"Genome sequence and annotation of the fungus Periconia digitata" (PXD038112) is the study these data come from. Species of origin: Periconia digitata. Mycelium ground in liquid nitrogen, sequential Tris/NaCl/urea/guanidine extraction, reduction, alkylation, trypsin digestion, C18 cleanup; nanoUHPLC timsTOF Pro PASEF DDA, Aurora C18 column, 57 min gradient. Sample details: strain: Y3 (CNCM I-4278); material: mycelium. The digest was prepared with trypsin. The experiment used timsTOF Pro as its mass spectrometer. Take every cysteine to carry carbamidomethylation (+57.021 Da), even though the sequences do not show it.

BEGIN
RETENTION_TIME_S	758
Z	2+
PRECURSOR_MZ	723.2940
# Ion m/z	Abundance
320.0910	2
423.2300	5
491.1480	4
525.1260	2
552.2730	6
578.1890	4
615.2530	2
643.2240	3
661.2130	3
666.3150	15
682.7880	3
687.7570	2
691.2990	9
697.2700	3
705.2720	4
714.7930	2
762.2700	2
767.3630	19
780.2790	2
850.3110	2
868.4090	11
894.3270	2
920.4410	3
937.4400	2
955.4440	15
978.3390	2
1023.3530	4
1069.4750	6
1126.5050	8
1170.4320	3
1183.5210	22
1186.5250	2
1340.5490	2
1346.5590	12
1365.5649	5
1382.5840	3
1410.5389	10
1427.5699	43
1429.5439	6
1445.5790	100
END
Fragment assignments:
* 423.2300 = y3+ +FTR
* 552.2730 = y4+ +E
* 666.3150 = y5+ +N
* 767.3630 = y6+ +T
* 868.4090 = y7+ +T
* 955.4440 = y8+ +S
* 1069.4750 = y9+ +N
* 1126.5050 = y10+ +G
* 1183.5210 = y11+ +G
* 320.0910 = b3+ +DM(ox)G
* 491.1480 = b5+ +GN
* 578.1890 = b6+ +S
* 780.2790 = b8+ +TT
* 894.3270 = b9+ +N
* 1023.3530 = b10+ +E
* 1170.4320 = b11+ +F
* 937.4400 = y8-H2O+
* 661.2130 = b7-H2O+
* 762.2700 = b8-H2O+
* 691.2990 = p-CH4SO++
* 714.7930 = p-NH3++
* 1445.5790 = p+
Call: DM(ox)GGNSTTNEFTR
Conf.: confident
Modified residues: oxidation on M2; Formula: C56H88N18O25S; Monoisotopic mass: 1444.5889 Da; Precursor error: -10.7 ppm; Intensity explained: 69%; Taxon: Periconia digitata; Stretches of unproven order: D1-M2, T12-R13